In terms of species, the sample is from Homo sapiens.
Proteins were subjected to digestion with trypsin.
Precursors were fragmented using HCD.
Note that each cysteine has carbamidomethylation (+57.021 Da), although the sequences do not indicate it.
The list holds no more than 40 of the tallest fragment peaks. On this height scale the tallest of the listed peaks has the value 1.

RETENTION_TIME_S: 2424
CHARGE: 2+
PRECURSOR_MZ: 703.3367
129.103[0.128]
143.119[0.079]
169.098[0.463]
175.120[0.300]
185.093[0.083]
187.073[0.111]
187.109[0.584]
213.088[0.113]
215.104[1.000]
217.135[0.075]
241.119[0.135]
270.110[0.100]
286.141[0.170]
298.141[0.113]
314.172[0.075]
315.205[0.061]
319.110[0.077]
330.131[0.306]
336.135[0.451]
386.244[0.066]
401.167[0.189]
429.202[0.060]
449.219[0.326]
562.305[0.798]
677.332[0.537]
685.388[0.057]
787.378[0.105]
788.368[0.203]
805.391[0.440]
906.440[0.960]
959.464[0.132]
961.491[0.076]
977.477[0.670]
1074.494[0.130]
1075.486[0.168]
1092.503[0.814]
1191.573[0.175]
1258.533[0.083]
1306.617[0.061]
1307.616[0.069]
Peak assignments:
mz,ion
175.120,y1 +R
805.391,y6
906.440,y7 +T
977.477,y8 +A
1092.503,y9 +D
1191.573,y10 +V
215.104,b2 +VD
314.172,b3 +V
429.202,b4 +D
787.378,y6-H2O
788.368,y6-NH3
959.464,y8-H2O
1074.494,y9-H2O
1075.486,y9-NH3
187.109,a2
187.073,int. DA
286.141,int. VDA
330.131,int. DVD
401.167,int. DVDA
Putative peptide: VDVDATQ(deam)DLICR - confident, 99%
Theoretical neutral mass: 1404.6555 Da | Mass error: +2.4 ppm | Intensity explained: 63% | Bond coverage: 6 of 11 | Organism: Homo sapiens | Measured neutral mass: 1404.659 Da